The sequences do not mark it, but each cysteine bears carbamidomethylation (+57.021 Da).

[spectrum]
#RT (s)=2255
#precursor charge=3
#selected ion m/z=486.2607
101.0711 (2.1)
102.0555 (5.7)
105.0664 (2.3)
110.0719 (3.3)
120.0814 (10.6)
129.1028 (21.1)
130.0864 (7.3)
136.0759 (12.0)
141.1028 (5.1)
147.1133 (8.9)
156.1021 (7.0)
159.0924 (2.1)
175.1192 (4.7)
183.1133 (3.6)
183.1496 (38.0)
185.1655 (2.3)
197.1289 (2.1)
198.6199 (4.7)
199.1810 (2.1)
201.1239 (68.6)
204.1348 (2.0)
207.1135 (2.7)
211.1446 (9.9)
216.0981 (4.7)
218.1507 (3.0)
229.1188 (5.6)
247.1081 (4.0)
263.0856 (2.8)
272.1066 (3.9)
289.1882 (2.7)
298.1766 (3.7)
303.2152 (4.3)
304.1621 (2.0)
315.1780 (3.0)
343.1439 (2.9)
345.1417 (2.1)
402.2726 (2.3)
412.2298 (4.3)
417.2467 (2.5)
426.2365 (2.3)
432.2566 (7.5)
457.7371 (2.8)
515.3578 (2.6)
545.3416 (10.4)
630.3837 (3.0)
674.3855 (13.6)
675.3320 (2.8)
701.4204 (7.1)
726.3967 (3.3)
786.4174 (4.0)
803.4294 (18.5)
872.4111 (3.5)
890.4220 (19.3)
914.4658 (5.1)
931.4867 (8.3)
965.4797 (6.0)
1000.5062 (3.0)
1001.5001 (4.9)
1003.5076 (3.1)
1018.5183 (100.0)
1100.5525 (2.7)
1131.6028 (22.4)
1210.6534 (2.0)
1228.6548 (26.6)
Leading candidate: DIPISQEEIERK
Posterior probability: 99%
Alternatives: none
Mods: none; Calculated monoisotopic mass: 1455.7569 Da; Cleavages seen: 10 of 11; Precursor neutral mass: 1455.760 Da; Residues whose order the peaks leave open: D1-I2
Explained peaks:
ion	m/z
imm. Q	101.0711
imm. E	102.0555
y1-H2O	129.1028
y1-NH3	130.0864
y1	147.1133
int. IP-CO	183.1496
a2	201.1239
int. IP	211.1446
int. SQ	216.0981
b2	229.1188
a3	298.1766
y2	303.2152
int. SQE	345.1417
int. PISQ	426.2365
y3	432.2566
y7-NH3^2	457.7371
y4	545.3416
y5	674.3855
y6	803.4294
y7-NH3	914.4658
y7	931.4867
y8-H2O	1000.5062
y8-NH3	1001.5001
y8	1018.5183
y9	1131.6028
y10-H2O	1210.6534
y10	1228.6548

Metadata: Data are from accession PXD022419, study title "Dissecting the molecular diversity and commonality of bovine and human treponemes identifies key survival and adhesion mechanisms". Experimental condition: organism: Treponema phagedenis; material: cell pellet. The proteins were cleaved with trypsin. The spectra were recorded on Q Exactive.